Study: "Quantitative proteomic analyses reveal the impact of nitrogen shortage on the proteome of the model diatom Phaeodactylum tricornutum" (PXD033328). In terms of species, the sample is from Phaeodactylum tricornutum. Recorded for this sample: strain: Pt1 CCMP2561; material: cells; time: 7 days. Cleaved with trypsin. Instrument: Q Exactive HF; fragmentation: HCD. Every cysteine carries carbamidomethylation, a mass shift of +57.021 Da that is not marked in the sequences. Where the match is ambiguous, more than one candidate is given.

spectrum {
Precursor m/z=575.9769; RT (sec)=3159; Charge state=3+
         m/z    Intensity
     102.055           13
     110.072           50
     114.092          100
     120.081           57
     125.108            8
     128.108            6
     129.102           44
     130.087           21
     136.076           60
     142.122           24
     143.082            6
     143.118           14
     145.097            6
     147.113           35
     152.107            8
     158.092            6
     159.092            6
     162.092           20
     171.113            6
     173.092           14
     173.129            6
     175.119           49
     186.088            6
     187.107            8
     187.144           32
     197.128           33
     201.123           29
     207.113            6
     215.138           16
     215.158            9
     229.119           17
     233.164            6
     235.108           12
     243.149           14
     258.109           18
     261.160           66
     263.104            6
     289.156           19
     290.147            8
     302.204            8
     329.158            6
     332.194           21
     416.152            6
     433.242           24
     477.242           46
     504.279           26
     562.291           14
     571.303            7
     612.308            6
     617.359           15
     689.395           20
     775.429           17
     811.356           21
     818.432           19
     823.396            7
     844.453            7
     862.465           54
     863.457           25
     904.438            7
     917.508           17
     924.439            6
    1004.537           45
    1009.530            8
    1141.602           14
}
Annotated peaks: 110.072 -> H immonium; 175.119 -> y1; 477.242 -> y5; 1004.537 -> y10; 197.128 -> b2-H2O; 187.144 -> a2; 863.457 -> parent^2; 689.395 -> y7; 818.432 -> y8; 258.109 -> int. AAD; 917.508 -> y9; 215.138 -> b2; 1141.602 -> y11; 562.291 -> y11-H2O^2; 102.055 -> E immonium; 571.303 -> y11^2; 158.092 -> y1-NH3
Top hit: LTAADLHSVEIVGGSTR (confidence 99%)
Calculated mass: 1724.9057 Da | Mass error: +1.8 ppm | Matched intensity: 32% | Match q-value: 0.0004 | Stretches of unproven order: L1-T2, A3-L6, I11-V12, G13-T16